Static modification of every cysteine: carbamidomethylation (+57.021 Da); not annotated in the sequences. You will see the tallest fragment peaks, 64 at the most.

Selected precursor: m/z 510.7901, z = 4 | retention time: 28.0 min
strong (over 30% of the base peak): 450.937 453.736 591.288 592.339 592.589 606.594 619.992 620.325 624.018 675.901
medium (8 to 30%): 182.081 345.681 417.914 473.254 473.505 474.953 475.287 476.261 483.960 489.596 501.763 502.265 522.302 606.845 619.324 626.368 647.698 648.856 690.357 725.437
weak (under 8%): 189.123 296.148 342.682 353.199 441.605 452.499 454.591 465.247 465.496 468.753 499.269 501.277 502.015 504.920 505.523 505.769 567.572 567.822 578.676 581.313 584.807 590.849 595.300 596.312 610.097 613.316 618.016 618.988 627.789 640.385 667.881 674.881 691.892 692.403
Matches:
1. VAAAKVRRAQEAVVN(+0.98)GRPF (0.90)
Mods: deamidation on N15
Calculated mass: 2039.1388 Da
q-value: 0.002
Order taken from the database: A3-E11, G16-F19
Annotated peaks:
- b13^2+, 675.901
- y5, 591.288
- y17^3+, 624.018
- b13^3+, 450.937
- y18^3+, 647.698
- b14^3+, 483.960
- b15^3+, 522.302
- b12^2+, 626.368
- y6, 690.357
- y4, 476.261
- y6^2+, 345.681
- b14^2+, 725.437
- b12^3+, 417.914
- b11^2+, 590.849
- y5^2+, 296.148

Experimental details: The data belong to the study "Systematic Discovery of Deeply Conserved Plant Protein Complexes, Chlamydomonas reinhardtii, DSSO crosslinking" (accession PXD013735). The sample was prepared from Chlamydomonas reinhardtii. Experimental condition: run type: fraction series; strain: UTEX 90; material: whole-cell native extract; treatment: DSSO crosslinking (0.5 mM, 1 hour); extract: size exclusion chromatography fraction of native extract; fraction: SEC fraction 6. The protease used was chymotrypsin. Fragment spectra were generated by CID and measured on Orbitrap Fusion Lumos.